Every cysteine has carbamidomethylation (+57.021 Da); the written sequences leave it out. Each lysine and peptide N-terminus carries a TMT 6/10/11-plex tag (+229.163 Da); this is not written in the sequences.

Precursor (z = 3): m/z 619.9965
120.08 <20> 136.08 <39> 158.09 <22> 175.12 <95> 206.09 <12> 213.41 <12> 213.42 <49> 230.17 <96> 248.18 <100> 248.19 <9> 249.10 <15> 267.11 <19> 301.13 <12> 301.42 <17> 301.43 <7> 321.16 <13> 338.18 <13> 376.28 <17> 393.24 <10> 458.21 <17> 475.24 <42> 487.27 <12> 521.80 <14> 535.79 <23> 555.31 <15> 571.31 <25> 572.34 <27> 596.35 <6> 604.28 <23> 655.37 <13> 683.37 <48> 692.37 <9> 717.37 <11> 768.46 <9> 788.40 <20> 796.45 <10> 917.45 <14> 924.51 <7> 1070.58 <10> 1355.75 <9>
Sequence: ERGQLQEAIEHYR (secure)
Modified residues: only the fixed ones
Formula: C77[13C]4H129N24[15N]O25
Calculated mass: 1856.9696 Da
Precursor mass error: -1.0 ppm
Matched intensity: 66%
Bonds covered: 8 of 12
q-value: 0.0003
Organism: Mus musculus
Peak assignments:
136.08: Imm-Y
158.09: y1-NH3
175.12: y1
230.17: whole tag
249.10: int EH-H2O
267.11: int EH
301.13: int HY
321.16: y2-NH3
338.18: y2
458.21: y3-NH3
475.24: y3
535.79: b7++
555.31: b3-NH3
571.31: b8++
572.34: b3
604.28: y4
683.37: b4-NH3
692.37: b10++
717.37: y5
788.40: y6
796.45: b5-NH3
917.45: y7
924.51: b6-NH3
1070.58: b7

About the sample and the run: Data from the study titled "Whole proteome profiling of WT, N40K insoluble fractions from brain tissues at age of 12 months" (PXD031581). Organism: Mus musculus. Sample details: run type: fraction series; material: hippocampus; time: 12 months of age; extract: RIPA-insoluble fraction (8 M urea, 2% SDS); tmt mix: wild type and N40K transgenic; fraction: 29. Digest: trypsin. Fragment spectra were generated by HCD and measured on Q Exactive HF.